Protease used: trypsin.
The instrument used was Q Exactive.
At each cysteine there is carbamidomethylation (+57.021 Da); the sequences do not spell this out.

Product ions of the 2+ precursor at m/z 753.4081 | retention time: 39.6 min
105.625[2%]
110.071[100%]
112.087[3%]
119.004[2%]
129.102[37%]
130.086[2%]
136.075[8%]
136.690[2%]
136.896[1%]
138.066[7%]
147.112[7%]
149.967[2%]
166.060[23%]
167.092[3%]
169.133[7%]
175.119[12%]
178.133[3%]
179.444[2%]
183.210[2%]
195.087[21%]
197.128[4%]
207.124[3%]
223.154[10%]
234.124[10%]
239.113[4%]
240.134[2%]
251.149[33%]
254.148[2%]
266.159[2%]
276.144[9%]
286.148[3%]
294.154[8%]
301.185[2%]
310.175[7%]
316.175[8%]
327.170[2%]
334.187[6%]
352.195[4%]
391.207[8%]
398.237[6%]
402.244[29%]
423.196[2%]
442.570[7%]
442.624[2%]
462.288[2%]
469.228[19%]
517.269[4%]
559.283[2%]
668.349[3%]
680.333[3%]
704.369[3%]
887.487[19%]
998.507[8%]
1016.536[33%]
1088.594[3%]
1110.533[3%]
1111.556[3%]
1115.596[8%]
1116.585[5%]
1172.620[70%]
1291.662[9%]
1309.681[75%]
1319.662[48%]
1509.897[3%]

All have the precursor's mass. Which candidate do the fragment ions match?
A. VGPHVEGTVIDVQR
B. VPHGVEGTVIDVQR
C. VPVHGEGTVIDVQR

B. Match counts for b and y ions: 8 for A, 11 for B and 7 for C.

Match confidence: confident, 99%
Peak identities:
| m/z | ion |
|---|---|
| 175.119 | y1 |
| 402.244 | y3 |
| 517.269 | y4 |
| 887.487 | y8 |
| 1016.536 | y9 |
| 1115.596 | y10 |
| 1172.620 | y11 |
| 1309.681 | y12 |
| 197.128 | b2 |
| 334.187 | b3 |
| 391.207 | b4 |
| 286.148 | y2-NH3 |
| 998.507 | y9-H2O |
| 1291.662 | y12-H2O |
| 316.175 | b3-H2O |
| 169.133 | a2 |
| 167.092 | internal HG-CO |
| 195.087 | internal HG |
| 294.154 | internal HGV |
| 423.196 | internal HGVE |
| 110.071 | imm H |
| 112.087 | imm R-NH3 |